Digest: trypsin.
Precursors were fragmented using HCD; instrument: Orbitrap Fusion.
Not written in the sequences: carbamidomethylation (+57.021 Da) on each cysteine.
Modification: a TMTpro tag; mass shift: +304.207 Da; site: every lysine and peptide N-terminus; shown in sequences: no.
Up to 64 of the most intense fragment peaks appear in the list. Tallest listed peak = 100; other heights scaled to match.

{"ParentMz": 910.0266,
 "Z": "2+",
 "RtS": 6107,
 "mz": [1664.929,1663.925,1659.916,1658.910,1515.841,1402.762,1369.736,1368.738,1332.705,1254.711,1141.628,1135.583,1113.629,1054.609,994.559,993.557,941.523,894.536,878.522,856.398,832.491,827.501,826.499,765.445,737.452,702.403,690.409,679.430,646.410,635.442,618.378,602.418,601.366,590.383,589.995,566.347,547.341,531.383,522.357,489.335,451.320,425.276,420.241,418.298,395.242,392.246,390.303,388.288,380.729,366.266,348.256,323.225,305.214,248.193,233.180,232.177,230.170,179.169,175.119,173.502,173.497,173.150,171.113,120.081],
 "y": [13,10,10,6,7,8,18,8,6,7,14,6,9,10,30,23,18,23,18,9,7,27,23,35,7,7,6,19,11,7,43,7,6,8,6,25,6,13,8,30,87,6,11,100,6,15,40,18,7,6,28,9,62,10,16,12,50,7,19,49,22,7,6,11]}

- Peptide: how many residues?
  Its length is 10 residues.

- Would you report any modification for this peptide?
  Modifications to report: none.

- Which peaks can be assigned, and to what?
  imm(F)	120.081
intact tag	305.214
a1	390.303
b1	418.298
y1	451.320
b2	489.335
y2	566.347
a3	590.383
b3	618.378
y3	679.430
a4	737.452
b4	765.445
y4	826.499
b5	878.522
y5	941.523
b6	993.557
y6	1054.609
b9	1368.738

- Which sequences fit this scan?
  LAEFIDFLDK
Estimated confidence: firm, 99%
Also possible: -

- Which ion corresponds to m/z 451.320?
  Peak m/z 451.320 -> y1: the last residue (K), charge 1+.

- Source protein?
  GDP-fucose protein O-fucosyltransferase 4 (Fut11, Q68FV3), residues 334 to 343.

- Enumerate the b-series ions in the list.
  b1, b2, b3, b4, b5, b6 and b9.